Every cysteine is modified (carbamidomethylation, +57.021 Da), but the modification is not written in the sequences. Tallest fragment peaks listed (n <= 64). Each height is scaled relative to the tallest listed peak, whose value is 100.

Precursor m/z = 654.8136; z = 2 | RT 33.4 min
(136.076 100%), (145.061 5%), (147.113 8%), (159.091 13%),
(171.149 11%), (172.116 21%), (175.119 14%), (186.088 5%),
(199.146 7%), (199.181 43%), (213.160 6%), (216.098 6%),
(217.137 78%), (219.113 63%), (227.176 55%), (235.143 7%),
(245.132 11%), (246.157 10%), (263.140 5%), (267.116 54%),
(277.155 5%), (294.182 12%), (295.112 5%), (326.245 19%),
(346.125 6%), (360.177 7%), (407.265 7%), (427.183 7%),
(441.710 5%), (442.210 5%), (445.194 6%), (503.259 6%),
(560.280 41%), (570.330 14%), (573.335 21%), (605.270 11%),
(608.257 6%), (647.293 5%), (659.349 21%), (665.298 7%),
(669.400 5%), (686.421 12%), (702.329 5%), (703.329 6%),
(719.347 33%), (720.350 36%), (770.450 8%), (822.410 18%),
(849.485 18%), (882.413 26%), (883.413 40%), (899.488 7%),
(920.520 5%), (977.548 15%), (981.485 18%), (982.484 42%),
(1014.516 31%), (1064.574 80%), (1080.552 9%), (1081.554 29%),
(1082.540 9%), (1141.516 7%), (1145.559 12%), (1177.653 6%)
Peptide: YMDETVYLFK
Match probability: 99%
Mods: none
Molecular formula: C62H89N11O18S
Monoisotopic mass: 1307.6108 Da
Precursor mass error: +1.4 ppm
Intensity explained: 23%
Bonds covered: 9 of 9
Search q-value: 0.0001
Order taken from the database: none
Ion assignments:
ion	m/z
y1	147.113
y2	294.182
y3	407.265
y4	570.330
y5	669.400
y6	770.450
y7	899.488
y8	1014.516
y9	1145.559
b2	295.112
y2-NH3	277.155
a2	267.116
DET internal	346.125
DETV internal	445.194
Y immonium	136.076
Likely interfering peptide: MISGAYLGEIVR, charge 2, m/z 654.85; its peaks: y1 175.119, b2 245.132, y5 573.335, y6 686.421, y7 849.485, y8 920.520, y9 977.548, y10 1064.574

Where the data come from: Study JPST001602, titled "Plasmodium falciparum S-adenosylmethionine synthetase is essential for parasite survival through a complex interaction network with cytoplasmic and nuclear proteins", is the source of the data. Conditions of this sample: organism: Plasmodium falciparum; strain: NF54; extract: streptavidin pull-down of biotinylated proteins; method: nanoLC-MS/MS Orbitrap Exploris 480 DDA positive mode. Digestion protease: trypsin. Fragmentation: HCD.